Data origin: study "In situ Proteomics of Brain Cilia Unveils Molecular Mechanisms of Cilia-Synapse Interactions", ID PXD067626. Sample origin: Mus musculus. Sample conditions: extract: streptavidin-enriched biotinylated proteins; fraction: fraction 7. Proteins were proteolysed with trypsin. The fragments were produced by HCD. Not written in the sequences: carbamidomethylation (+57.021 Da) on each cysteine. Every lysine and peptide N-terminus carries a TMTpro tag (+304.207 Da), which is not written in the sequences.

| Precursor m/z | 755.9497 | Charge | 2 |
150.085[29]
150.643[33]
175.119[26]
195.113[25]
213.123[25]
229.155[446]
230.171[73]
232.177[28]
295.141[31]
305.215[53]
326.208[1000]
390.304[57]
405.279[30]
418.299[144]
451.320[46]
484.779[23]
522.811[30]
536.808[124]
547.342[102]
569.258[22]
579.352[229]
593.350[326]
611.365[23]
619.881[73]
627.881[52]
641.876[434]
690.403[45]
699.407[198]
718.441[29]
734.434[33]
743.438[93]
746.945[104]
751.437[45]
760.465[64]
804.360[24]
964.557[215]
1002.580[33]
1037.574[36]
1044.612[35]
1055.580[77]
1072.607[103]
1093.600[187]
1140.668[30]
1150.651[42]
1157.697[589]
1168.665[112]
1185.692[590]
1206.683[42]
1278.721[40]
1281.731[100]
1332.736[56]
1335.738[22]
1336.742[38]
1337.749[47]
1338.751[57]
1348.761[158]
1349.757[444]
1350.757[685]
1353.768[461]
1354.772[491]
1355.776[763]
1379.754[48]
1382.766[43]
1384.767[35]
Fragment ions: y2+ at 229.16; y3+ at 326.21; y8+ at 751.44; y10+ at 964.56; y11+ at 1093.60; b1+ at 418.30; b2+ at 547.34; b4+ at 760.47; b8+ at 1072.61; b8++ at 536.81; b9+ at 1185.69; b9++ at 593.35; b10++ at 641.88; b11++ at 690.40; y6-H2O+ at 579.35; b4-NH3+ at 743.44; b7-NH3++ at 484.78; b8-NH3+ at 1055.58; b9-NH3+ at 1168.67; a1+ at 390.30; a8+ at 1044.61; a9+ at 1157.70; prec-H2O++ at 746.95; internal PP at 195.11; intact tag at 305.22
Putative IDs:
#1 IEGRPGASLPPL, probability 0.99
PTMs: only the fixed ones
Monoisotopic mass: 1509.8840 Da
Intensity explained: 54%
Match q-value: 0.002
Observed mass: 1509.885 Da